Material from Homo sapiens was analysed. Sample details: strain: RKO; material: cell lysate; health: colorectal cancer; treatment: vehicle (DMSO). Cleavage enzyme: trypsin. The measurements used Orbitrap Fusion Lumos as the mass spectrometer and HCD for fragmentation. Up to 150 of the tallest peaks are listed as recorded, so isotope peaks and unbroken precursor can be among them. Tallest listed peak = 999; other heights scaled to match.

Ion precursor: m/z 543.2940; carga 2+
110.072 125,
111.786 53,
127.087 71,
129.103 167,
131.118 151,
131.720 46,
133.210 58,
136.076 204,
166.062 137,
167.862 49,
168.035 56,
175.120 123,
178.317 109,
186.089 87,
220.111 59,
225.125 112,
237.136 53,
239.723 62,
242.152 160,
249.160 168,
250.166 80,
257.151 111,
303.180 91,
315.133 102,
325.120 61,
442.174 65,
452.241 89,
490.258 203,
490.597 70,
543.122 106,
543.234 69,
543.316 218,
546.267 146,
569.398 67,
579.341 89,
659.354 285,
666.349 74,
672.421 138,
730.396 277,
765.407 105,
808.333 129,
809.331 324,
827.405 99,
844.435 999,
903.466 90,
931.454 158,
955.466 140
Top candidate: LQNALNEQR
Est. probability: 99%
Close rivals: nothing close
Elemental formula: C44H76N16O16; Calculated monoisotopic mass: 1084.5625 Da; Mass error: +10.1 ppm; Intensity explained: 39%; Backbone bonds with an ion: 6 of 8; Source protein: Nuclear mitotic apparatus protein 1 (NUMA1, Q14980); Taxon: Homo sapiens; Observed mass: 1084.573 Da
Labelled peaks: 844.435 -> y7 | 659.354 -> y5 | 730.396 -> y6 | 242.152 -> b2 | 546.267 -> y4 | 955.466 -> y8-NH3 | 175.120 -> y1 | 225.125 -> b2-NH3 | 827.405 -> y7-NH3 | 303.180 -> y2 | 186.089 -> internal NA